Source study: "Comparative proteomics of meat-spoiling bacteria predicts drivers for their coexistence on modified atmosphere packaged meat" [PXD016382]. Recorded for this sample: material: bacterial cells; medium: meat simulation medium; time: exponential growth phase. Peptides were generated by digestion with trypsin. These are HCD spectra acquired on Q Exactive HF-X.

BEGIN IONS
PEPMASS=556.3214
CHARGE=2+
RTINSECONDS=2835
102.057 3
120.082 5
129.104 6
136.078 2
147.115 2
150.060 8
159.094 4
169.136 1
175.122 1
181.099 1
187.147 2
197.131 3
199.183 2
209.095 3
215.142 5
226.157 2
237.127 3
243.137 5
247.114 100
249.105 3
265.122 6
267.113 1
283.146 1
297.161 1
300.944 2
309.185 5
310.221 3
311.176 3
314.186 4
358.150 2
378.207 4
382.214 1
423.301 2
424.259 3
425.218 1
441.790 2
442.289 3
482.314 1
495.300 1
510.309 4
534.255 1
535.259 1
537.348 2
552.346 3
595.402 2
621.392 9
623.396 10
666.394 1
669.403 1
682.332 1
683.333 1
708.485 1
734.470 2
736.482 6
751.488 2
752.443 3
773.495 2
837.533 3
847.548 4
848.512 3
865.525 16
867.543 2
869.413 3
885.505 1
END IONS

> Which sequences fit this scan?
KANPVILEPM (almost certain, 99%)

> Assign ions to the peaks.
- imm. E, 102.057
- y1, 150.060
- int. PV-CO, 169.136
- int. PV, 197.131
- int. LE-CO, 215.142
- int. LE, 243.137
- y2, 247.114
- int. ANP, 283.146
- b3-NH3, 297.161
- int. NPV, 311.176
- b3, 314.186
- y3-H2O, 358.150
- int. ANPV, 382.214
- int. PVIL, 423.301
- b8-H2O++, 424.259
- a5, 482.314
- b5, 510.309
- int. PVILE, 552.346
- a6, 595.402
- b6, 623.396
- a7, 708.485
- b7, 736.482
- a8, 837.533
- b8, 865.525

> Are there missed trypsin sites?
1 missed, following K1.